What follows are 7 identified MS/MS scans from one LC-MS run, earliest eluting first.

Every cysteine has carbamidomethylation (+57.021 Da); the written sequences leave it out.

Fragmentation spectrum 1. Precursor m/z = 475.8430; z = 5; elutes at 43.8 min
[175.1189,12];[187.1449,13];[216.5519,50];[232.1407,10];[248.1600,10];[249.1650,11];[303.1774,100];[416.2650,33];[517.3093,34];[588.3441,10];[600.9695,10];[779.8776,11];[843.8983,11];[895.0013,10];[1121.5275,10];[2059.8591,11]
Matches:
  YADKTKEELHDINETATIAGR, probability 90%
Fragment annotation: 175.1189 (y1); 232.1407 (y2); 303.1774 (y3); 416.2650 (y4); 517.3093 (y5); 588.3441 (y6); 843.8983 (b14²⁺)

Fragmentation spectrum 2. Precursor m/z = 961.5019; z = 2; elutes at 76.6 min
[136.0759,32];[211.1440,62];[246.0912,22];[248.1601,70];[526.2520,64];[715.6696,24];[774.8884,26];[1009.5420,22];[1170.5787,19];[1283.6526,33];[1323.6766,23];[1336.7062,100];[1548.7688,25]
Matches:
  IPYPQNETQVLIYDTK, probability 90%
Fragment annotation: 248.1601 (y2); 526.2520 (y4); 1323.6766 (y11); 1548.7688 (y13); 774.8884 (y13²⁺); 211.1440 (b2); 1170.5787 (b10); 1283.6526 (b11); 136.0759 (immonium Y)

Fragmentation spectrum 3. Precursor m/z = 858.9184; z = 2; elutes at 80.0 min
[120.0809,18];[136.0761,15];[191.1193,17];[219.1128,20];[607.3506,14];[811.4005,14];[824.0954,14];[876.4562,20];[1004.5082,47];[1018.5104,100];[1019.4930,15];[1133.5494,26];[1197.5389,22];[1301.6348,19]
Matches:
  AFTSLEQEGM(+15.99)VFSVR, probability 90%
Fragment annotation: 607.3506 (y5); 811.4005 (y7); 1197.5389 (y10); 219.1128 (b2); 876.4562 (y8-CH4SO); 191.1193 (a2); 120.0809 (immonium F)

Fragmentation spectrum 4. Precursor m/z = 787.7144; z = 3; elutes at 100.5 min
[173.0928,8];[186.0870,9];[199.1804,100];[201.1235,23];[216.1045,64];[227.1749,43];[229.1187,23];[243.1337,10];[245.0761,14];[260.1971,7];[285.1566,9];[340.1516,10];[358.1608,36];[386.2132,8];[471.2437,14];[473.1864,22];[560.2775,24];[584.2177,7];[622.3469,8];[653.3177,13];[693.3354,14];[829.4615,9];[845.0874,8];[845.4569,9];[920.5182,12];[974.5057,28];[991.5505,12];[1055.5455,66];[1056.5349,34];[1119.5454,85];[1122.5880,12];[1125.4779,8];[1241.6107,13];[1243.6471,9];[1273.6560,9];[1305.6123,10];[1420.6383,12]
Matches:
  LLEDLEDLDWPESIKDM(+15.99)QR, probability 90%
Fragment annotation: 693.3354 (y5); 1119.5454 (y9); 560.2775 (y9²⁺); 1305.6123 (y10); 653.3177 (y10²⁺); 1420.6383 (y11); 227.1749 (b2); 471.2437 (b4); 386.2132 (y3-CH4SO); 1055.5455 (y9-CH4SO); 199.1804 (a2); 340.1516 (int LED-H2O); 358.1608 (int LED); 473.1864 (int DLED)

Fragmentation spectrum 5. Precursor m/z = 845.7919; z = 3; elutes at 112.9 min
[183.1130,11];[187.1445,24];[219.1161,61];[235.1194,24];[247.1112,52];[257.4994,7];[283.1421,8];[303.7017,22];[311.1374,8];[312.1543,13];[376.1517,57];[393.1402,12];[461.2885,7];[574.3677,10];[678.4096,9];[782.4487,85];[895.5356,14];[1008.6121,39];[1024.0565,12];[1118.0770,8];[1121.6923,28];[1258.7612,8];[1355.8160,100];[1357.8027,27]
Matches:
  M(+15.99)VELSVYNDIPHLLIPVVTNPR, probability 90%
Fragment annotation: 782.4487 (y7); 895.5356 (y8); 1008.6121 (y9); 1121.6923 (y10); 1258.7612 (y11); 1355.8160 (y12); 678.4096 (y12²⁺); 1024.0565 (y18²⁺); 247.1112 (b2); 376.1517 (b3); 183.1130 (b2-CH4SO); 312.1543 (b3-CH4SO); 219.1161 (a2); 235.1194 (int PH); 393.1402 (int YND); 461.2885 (int IPHL); 574.3677 (int PHLLI)

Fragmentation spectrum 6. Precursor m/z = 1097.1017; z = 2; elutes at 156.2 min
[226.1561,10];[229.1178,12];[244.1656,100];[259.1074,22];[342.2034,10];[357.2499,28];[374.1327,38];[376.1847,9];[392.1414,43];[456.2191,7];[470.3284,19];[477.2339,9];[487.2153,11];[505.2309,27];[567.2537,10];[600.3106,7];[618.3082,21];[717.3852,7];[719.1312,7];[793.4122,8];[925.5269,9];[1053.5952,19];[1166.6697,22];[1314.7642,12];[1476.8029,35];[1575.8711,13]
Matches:
  EFDLLVYFLQNQNVILPK, probability 99%
Fragment annotation: 244.1656 (y2); 357.2499 (y3); 470.3284 (y4); 925.5269 (y8); 1053.5952 (y9); 1166.6697 (y10); 1476.8029 (y12); 1575.8711 (y13); 392.1414 (b3); 505.2309 (b4); 618.3082 (b5); 717.3852 (b6); 259.1074 (b2-H2O); 374.1327 (b3-H2O); 487.2153 (b4-H2O); 229.1178 (int DL); 376.1847 (int FDL); 456.2191 (int NQNV)

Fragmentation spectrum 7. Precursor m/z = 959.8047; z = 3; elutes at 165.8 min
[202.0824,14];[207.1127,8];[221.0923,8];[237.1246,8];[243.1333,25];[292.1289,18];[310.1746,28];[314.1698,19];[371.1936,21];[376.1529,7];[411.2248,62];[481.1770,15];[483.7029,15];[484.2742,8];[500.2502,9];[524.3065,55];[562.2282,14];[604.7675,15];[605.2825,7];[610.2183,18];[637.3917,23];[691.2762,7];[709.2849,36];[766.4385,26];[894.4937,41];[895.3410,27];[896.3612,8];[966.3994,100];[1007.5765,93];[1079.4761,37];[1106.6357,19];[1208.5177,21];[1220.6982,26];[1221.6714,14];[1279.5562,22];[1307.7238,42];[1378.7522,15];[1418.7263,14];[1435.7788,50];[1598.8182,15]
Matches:
  FGEM(+15.99)EVWALEAYGASNVLQEILTYK, probability 99%
Fragment annotation: 310.1746 (y2); 411.2248 (y3); 524.3065 (y4); 637.3917 (y5); 766.4385 (y6); 894.4937 (y7); 1007.5765 (y8); 1106.6357 (y9); 1220.6982 (y10); 1307.7238 (y11); 1378.7522 (y12); 1435.7788 (y13); 1598.8182 (y14); 481.1770 (b4); 610.2183 (b5); 709.2849 (b6); 966.3994 (b8); 1079.4761 (b9); 1208.5177 (b10); 1279.5562 (b11); 1418.7263 (y13-NH3); 691.2762 (b6-H2O); 202.0824 (int SN); 221.0923 (int YG); 243.1333 (int LE); 292.1289 (int AYG); 314.1698 (int ALE); 371.1936 (int LQE); 376.1529 (int M(+15.99)EV); 484.2742 (int LQEI); 500.2502 (int WALE); 562.2282 (int M(+15.99)EVW)

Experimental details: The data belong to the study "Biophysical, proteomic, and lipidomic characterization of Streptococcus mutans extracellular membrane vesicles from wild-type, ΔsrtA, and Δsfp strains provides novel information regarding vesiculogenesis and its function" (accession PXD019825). Species of origin: Streptococcus mutans serotype C. Experimental condition: material: cytoplasmic membrane; medium: Terleckyj defined medium; genotype: sfp deletion. Enzyme used for proteolysis: trypsin. The instrument was Q Exactive HF.